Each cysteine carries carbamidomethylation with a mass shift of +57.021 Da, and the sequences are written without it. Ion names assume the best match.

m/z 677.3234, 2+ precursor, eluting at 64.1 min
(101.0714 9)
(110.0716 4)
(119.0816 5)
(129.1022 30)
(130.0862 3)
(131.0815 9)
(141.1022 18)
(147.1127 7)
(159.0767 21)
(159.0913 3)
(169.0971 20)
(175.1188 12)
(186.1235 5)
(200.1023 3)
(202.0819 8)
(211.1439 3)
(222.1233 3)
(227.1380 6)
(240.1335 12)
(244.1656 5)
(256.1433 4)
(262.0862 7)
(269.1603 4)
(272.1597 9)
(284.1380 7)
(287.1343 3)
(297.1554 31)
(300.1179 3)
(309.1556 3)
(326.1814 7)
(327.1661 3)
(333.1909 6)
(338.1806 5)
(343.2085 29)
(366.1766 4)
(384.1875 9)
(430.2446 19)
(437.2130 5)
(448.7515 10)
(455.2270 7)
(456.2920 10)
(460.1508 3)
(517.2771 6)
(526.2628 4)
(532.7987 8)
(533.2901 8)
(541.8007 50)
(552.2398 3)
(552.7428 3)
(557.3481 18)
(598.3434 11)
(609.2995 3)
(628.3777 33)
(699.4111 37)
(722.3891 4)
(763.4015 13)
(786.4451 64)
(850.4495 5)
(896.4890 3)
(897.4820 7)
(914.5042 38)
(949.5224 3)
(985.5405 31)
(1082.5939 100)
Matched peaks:
ion	m/z
y1	147.1127
y7	763.4015
b2	262.0862
y1-18	129.1022
y1-17	130.0862
b4-18	460.1508
Peptide matches:
#1 TCESLPGIM(ox)TTK, probability 90%
Mass error: +0.5 ppm; Explained intensity: 7%; Backbone bonds with an ion: 3 of 11; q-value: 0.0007; Neutral mass: 1352.632 Da; Residues the ladder does not order: T1-C2, E3-L5, P6-T11
Apparently also in the isolation window: SALPAQSAATLPAR (2+), giving b2 159.0767, y1 175.1188, b3 272.1597, y3 343.2085, y4 456.2920, y6 628.3777, y7 699.4111, y8 786.4451, y9 914.5042, y10 985.5405, y11 1082.5939

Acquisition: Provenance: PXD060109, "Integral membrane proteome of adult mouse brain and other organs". The material is from Mus musculus. Recorded for this sample: genotype: wild type; material: kidney; extract: integral membrane fraction (carbonate-extracted); time: adult. Proteolysis was carried out with trypsin.